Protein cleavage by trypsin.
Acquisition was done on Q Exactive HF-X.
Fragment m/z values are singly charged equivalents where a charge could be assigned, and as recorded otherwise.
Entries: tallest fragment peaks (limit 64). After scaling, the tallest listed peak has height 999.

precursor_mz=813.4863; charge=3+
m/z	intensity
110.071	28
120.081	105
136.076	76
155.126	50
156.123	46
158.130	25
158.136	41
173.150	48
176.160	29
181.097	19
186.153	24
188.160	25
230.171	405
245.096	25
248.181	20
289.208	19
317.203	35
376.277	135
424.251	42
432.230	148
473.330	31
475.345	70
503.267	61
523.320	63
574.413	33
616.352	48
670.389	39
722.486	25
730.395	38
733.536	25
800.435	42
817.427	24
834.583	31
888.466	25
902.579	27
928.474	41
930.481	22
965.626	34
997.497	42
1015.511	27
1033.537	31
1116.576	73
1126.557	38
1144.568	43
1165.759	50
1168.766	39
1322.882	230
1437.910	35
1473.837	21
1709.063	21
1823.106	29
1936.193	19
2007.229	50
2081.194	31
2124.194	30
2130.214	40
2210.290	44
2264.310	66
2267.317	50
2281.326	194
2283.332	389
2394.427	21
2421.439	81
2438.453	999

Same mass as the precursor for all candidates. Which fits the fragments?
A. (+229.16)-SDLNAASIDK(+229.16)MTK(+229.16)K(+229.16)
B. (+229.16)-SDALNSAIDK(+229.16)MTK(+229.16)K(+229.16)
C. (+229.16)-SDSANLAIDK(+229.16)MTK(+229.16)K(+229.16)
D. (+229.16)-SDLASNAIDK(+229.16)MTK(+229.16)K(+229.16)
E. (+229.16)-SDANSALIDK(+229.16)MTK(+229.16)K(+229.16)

B, (+229.16)-SDALNSAIDK(+229.16)MTK(+229.16)K(+229.16). The b and y ions that match come to 14 for A, 19 for B, 13 for C, 15 for D and 14 for E.

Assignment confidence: high
Annotated peaks: 376.277: y1; 733.536: y2; 834.583: y3; 965.626: y4; 1322.882: y5; 1437.910: y6; 1709.063: y9; 1823.106: y10; 1936.193: y11; 2007.229: y12; 317.203: b1; 432.230: b2; 503.267: b3; 616.352: b4; 730.395: b5; 817.427: b6; 888.466: b7; 1116.576: b9; 1473.837: b10; 289.208: a1; 2438.453: parent; 230.171: intact tag